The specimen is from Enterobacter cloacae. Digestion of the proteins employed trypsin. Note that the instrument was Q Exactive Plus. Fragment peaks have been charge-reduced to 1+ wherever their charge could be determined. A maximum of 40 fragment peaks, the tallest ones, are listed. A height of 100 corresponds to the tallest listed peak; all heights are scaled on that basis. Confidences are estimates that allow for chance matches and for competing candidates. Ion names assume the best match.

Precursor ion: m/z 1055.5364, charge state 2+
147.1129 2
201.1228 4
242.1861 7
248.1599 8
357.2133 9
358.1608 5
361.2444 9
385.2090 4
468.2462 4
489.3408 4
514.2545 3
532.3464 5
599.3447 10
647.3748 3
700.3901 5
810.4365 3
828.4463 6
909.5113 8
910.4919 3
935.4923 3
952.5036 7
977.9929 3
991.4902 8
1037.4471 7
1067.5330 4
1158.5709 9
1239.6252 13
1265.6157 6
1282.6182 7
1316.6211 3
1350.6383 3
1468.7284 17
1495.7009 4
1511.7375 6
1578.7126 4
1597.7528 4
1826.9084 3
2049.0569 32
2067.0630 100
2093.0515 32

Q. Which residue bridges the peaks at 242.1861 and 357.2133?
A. The spacing of 115.0272 matches aspartate (D), whose residue mass is 115.0269.

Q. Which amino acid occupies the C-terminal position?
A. The residue is lysine (K).

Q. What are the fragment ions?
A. [(147.1129, "y1"), (242.1861, "b2"), (248.1599, "y2"), (357.2133, "b3"), (358.1608, "DLE internal"), (361.2444, "y3"), (532.3464, "y4"), (599.3447, "b5"), (647.3748, "y5"), (700.3901, "b6"), (810.4365, "b7-H2O"), (828.4463, "b7"), (935.4923, "y8-NH3"), (952.5036, "y8"), (1067.5330, "y9"), (1158.5709, "b10"), (1265.6157, "y11-NH3"), (1282.6182, "y11"), (1316.6211, "b12"), (1511.7375, "y13"), (1578.7126, "b14")]

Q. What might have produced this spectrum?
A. LKDLETQSQDGTFDK(+43.01)LTK (strong, 90%)

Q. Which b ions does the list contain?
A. b2, b3, b5, b6, b7, b10, b12 and b14.

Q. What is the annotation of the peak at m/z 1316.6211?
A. That's b12 at m/z 1316.6211, in other words the first 12 residues (LKDLETQSQDGT), charge 1+.

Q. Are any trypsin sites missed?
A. Uncut after K2; total 1.